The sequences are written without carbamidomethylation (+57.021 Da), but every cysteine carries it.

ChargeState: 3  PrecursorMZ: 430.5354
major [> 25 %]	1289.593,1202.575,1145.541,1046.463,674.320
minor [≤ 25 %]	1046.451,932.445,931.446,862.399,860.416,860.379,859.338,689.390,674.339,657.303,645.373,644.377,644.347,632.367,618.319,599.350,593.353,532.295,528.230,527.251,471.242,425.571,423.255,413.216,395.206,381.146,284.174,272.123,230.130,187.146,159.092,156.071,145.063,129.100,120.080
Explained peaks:
284.174  y2
413.216  y3
527.251  y4
674.320  y5
860.416  y6
931.446  y7
1046.463  y8
1145.541  y9
1202.575  y10
145.063  b2
395.206  y3-H2O
657.303  y5-NH3
1289.593  p
272.123  int. GVD
120.080  immonium F
159.092  immonium W
932.445  y7 iso1
Best candidate: SGVDAWFNEHK
How sure: confident
Formula: C58H80N16O18 | Mass error: +0.6 ppm | Matched intensity: 65% | Neutral mass: 1288.584 Da | Order taken from the database: H10-K11

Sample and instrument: The sample material stems from Schistosoma haematobium. Sample details: strain: Egyptian strain. Digestion of the proteins employed trypsin. Mass spectrometer used: TripleTOF 5600.